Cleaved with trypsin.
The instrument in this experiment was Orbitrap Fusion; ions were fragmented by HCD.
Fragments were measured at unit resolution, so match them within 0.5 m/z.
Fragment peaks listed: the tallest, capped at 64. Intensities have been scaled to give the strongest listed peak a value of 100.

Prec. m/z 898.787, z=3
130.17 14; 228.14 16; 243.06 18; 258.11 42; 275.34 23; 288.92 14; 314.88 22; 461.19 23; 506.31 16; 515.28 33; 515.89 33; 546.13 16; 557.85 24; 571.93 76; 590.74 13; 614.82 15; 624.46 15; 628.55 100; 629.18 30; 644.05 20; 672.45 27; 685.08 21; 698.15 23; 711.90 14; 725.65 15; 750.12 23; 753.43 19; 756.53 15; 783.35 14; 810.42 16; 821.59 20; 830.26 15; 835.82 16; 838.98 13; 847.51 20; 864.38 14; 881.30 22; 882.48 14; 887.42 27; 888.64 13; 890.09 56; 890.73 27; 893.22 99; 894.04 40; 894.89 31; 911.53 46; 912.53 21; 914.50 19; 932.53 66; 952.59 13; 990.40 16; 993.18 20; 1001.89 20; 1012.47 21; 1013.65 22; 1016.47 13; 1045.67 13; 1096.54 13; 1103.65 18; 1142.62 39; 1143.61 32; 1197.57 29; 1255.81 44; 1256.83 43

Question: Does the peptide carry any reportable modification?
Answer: Modifications to report: none.

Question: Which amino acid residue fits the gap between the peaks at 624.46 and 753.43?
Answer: The residue mass of glutamate (E) is 129.04, which matches the gap of 128.97.

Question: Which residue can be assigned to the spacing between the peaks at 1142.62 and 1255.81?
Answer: That is a gap of 113.19, so it matches leucine or isoleucine (L/I) (residue mass 113.08).

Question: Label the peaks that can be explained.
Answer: 275.34 y2 +QK, 461.19 y3 +W, 624.46 y4 +Y, 753.43 y5 +E, 911.53 y7 +GT, 1012.47 y8 +T, 1197.57 y10 +AN, 932.53 b8, 515.28 b9++ +P, 1142.62 b10 +L, 571.93 b10++, 1255.81 b11 +L, 628.55 b11++, 685.08 b12++ +I, 130.17 y1-NH3, 914.50 b8-H2O, 912.53 y7 M+1, 1143.61 b10 M+1, 1256.83 b11 M+1

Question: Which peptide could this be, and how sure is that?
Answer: LLRDDGFDPLLIEANTGTEYWQK, 99%

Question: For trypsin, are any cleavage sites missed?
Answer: Cleavage was missed after R3, for a total of 1.

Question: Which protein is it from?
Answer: Alpha/beta hydrolase domain-containing protein (BK022_10605, A0A1S1P5Z6), residues 388 to 410 (other genes whose proteins hold it: 2).